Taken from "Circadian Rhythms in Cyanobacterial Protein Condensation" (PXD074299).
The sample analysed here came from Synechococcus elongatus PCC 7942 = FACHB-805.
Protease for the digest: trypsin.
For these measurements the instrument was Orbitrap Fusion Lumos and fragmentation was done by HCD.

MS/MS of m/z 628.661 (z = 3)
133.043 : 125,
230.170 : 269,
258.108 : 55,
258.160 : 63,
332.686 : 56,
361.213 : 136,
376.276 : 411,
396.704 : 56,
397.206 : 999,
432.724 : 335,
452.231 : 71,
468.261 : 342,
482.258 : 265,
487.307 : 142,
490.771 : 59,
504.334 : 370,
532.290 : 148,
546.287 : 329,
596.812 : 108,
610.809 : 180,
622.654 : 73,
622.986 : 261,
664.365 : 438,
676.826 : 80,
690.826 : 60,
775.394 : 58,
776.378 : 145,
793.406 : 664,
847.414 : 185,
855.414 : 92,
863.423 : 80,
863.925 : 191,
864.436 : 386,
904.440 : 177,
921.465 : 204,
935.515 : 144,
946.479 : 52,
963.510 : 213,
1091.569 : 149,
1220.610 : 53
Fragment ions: -
Best candidate: no confident match
Observed mass: 1882.961 Da